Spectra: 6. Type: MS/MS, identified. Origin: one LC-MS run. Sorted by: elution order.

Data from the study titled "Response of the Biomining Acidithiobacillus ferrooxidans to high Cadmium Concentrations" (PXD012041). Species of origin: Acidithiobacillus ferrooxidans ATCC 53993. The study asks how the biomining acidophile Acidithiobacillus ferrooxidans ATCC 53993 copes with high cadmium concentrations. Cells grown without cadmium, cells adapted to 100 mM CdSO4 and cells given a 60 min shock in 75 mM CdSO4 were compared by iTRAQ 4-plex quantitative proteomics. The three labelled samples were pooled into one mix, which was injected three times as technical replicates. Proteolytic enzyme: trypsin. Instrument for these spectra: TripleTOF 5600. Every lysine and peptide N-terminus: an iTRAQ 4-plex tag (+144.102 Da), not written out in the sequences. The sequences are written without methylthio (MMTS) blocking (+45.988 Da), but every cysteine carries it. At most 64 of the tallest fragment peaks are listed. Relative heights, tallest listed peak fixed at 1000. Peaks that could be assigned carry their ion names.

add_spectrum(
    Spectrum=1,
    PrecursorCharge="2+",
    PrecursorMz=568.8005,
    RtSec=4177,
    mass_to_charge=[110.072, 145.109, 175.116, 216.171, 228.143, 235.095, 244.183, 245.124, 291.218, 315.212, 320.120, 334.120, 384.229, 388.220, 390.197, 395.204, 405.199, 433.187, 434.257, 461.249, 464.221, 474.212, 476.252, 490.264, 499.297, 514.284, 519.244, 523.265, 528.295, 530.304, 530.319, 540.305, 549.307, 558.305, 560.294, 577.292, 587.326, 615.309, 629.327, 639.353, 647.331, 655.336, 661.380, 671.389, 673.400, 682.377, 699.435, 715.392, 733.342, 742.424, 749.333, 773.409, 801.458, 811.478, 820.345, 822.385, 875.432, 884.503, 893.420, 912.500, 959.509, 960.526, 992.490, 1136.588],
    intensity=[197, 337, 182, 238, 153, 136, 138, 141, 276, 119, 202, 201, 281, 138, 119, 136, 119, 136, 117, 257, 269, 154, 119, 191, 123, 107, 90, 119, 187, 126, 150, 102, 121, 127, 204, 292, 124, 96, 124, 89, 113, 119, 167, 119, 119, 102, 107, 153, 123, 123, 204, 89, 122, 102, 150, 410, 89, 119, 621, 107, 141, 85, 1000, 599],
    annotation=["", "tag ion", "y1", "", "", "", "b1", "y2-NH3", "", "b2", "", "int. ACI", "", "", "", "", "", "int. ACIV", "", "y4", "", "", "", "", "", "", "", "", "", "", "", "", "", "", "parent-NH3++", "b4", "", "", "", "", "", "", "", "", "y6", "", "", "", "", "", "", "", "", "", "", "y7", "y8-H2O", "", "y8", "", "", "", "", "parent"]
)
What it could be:
* VACIVAQSR (0.99)
Calculated monoisotopic mass: 1135.5964 Da
Precursor mass error: -8.7 ppm

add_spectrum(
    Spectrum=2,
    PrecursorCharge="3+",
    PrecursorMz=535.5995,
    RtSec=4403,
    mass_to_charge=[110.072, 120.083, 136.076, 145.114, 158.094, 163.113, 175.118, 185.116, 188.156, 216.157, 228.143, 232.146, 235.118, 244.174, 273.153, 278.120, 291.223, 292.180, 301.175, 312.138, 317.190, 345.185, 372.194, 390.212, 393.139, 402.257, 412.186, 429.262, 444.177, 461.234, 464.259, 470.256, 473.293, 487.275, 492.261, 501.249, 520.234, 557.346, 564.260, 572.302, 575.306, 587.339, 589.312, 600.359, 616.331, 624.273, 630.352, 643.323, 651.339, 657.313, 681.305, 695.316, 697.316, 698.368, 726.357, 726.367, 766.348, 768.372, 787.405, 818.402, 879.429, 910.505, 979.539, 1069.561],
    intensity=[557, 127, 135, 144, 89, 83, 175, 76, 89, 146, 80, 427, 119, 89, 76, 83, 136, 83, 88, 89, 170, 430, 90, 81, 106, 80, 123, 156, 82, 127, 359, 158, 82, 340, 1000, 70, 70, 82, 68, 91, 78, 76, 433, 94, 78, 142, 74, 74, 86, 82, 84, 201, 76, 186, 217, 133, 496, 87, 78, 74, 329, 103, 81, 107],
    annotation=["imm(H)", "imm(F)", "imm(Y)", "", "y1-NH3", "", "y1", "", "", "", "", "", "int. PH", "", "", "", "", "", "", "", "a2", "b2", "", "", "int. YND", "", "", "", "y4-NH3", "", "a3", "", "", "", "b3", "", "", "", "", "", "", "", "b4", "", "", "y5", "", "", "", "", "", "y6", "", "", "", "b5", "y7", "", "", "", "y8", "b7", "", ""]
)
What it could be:
* AEFPHLAAYNDGR (0.99)
Calculated monoisotopic mass: 1603.7865 Da
Precursor mass error: -6.1 ppm

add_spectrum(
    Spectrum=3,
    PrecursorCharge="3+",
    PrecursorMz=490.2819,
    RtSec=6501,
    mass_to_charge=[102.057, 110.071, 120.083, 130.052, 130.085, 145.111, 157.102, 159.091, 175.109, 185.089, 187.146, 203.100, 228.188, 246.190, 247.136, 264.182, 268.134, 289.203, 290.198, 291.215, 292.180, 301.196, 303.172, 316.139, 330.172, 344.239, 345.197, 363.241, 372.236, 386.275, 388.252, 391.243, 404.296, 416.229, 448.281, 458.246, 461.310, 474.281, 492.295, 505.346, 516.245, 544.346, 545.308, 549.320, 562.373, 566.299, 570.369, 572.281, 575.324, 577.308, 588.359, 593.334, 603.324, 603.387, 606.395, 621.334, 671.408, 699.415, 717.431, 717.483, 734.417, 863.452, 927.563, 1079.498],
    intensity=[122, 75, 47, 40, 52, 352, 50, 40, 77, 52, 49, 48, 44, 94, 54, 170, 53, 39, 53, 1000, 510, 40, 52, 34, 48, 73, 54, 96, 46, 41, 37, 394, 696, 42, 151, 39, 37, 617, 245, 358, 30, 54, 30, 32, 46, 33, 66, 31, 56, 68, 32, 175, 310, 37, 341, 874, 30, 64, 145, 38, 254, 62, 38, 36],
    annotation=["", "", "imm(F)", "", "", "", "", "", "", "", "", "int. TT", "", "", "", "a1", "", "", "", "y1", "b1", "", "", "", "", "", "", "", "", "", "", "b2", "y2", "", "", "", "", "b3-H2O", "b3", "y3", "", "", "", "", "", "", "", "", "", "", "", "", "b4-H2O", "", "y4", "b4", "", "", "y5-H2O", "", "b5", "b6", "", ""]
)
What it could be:
* FVTEIETTLK (0.99)
Calculated monoisotopic mass: 1467.8428 Da
Precursor mass error: -12.9 ppm

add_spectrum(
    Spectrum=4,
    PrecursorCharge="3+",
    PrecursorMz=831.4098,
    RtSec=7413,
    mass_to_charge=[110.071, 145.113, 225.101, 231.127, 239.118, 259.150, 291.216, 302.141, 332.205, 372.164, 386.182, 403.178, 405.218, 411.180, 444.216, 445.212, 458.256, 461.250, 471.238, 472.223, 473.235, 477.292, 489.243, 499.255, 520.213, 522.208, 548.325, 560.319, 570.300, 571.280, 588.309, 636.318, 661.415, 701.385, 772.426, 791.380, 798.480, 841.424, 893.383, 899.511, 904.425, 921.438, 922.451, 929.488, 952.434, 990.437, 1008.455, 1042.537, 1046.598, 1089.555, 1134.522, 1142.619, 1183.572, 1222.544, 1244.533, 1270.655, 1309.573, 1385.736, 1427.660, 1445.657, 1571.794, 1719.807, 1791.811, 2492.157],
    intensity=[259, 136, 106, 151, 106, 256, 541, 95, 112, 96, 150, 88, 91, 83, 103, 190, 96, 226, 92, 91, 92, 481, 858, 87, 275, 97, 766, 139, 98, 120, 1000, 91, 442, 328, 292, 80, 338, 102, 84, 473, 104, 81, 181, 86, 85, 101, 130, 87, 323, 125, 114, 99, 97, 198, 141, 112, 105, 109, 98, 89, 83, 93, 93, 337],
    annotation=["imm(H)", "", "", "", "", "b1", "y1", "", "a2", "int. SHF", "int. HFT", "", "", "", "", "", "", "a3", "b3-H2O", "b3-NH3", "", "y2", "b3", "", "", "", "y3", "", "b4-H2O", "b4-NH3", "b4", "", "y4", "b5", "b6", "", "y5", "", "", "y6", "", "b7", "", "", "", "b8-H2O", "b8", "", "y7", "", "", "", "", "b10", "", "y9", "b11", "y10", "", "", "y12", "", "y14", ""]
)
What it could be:
* NTEVIACSVDSHFTHLAWK (0.99)
Calculated monoisotopic mass: 2491.2232 Da
Precursor mass error: -6.3 ppm

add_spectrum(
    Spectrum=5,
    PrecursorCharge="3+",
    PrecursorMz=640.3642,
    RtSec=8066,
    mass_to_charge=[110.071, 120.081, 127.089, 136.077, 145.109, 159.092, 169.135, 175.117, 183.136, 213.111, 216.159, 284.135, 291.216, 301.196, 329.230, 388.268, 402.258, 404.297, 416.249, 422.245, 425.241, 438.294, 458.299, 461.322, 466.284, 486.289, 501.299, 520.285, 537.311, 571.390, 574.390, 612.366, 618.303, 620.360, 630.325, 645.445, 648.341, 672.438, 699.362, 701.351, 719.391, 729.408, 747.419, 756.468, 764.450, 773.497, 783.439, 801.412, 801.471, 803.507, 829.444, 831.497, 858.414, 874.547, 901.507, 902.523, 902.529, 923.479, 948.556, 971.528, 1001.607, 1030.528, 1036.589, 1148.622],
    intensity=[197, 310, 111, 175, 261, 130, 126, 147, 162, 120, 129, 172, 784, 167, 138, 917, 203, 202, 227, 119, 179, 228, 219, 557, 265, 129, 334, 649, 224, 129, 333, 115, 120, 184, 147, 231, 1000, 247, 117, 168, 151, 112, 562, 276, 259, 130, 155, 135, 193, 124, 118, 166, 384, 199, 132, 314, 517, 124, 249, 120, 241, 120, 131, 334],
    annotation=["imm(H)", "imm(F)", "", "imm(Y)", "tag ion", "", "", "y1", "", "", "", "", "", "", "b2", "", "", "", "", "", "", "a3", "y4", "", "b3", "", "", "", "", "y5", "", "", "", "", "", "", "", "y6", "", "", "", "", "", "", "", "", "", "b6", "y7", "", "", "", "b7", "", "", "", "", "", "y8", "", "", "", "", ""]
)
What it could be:
* ALHYGDGLFETIAVIR (0.90)
Calculated monoisotopic mass: 1918.0434 Da
Precursor mass error: +14.2 ppm

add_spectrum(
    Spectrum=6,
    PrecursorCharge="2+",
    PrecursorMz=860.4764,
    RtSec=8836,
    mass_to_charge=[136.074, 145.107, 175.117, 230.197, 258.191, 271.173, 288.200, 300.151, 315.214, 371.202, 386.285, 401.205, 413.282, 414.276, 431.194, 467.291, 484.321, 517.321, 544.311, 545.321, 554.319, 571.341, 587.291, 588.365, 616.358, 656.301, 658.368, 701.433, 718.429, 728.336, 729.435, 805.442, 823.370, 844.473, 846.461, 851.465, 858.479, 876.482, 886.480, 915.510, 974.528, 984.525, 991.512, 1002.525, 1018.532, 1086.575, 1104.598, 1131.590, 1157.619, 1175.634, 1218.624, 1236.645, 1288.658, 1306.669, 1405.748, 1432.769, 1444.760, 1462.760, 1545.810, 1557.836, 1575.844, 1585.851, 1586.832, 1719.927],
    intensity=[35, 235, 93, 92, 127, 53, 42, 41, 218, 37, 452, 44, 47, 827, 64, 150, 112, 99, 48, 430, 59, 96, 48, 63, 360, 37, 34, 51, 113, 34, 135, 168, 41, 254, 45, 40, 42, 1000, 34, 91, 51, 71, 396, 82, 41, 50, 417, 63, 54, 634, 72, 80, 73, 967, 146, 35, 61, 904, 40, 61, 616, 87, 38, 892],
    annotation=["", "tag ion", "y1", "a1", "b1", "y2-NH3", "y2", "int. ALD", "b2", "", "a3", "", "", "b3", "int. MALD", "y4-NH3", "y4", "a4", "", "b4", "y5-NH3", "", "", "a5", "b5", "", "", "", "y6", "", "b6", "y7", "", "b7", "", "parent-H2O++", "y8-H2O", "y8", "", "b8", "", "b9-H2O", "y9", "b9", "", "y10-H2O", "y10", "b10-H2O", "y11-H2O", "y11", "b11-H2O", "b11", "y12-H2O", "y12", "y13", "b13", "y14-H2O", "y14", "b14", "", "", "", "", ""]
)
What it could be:
* IGVMALDASFSPVLR (0.99)
Calculated monoisotopic mass: 1718.9511 Da
Precursor mass error: -7.5 ppm